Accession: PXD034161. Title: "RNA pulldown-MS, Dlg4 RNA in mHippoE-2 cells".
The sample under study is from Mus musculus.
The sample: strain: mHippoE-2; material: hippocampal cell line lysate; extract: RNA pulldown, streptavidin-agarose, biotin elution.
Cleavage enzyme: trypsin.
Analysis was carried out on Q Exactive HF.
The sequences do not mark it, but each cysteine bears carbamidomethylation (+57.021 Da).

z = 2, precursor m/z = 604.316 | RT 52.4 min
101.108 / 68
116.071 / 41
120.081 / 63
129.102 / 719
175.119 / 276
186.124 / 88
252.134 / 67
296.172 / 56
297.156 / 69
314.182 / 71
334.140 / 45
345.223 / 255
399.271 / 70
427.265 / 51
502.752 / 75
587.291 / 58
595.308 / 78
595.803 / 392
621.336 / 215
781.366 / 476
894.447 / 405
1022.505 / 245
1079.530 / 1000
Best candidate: KGQLCFEGLR
How sure: 99%
Runners-up: none
Modified residues: only the fixed ones
Chemical formula: C52H86N16O15S
Theoretical neutral mass: 1206.6179 Da
Matched intensity: 83%
Bonds covered: 7 of 9
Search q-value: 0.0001
Protein: Plectin (Plec, Q9QXS1)
Location: 3113-3122
Taxon: Mus musculus
Identified fragments: a1 at 101.108 | imm(F) at 120.081 | y1 at 175.119 | b2 at 186.124 | b3-H2O at 296.172 | b3-NH3 at 297.156 | b3 at 314.182 | int FEG at 334.140 | y3 at 345.223 | a4 at 399.271 | b4 at 427.265 | y8-H2O++ at 502.752 | b5 at 587.291 | precursor-H2O++ at 595.308 | precursor-NH3++ at 595.803 | y5 at 621.336 | y6 at 781.366 | y7 at 894.447 | y8 at 1022.505 | y9 at 1079.530